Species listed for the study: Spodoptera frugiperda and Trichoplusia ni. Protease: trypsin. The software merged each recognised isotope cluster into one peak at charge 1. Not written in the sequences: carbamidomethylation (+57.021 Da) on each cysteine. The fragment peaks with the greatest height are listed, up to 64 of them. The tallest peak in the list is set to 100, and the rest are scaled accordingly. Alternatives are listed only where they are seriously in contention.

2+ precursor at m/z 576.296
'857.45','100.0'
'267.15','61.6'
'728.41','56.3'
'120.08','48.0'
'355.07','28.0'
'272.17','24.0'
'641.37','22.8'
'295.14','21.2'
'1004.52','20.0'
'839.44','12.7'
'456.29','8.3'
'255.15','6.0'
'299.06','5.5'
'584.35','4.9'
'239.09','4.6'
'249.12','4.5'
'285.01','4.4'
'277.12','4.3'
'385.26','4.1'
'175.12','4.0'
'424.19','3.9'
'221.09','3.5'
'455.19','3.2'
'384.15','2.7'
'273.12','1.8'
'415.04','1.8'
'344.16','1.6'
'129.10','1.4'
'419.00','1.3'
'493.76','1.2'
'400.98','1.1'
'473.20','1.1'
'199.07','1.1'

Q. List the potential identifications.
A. FFESGQAIPR
Reliability: 0.99

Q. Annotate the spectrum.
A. 175.12 (y1), 272.17 (y2), 385.26 (y3), 456.29 (y4), 584.35 (y5), 641.37 (y6), 728.41 (y7), 857.45 (y8), 1004.52 (y9), 295.14 (b2), 424.19 (b3), 255.15 (y2-NH3), 839.44 (y8-H2O), 493.76 (y9-H2O^2+), 267.15 (a2), 249.12 (int(FE-CO)), 273.12 (int(SGQ)), 277.12 (int(FE)), 344.16 (int(SGQA)), 120.08 (imm F)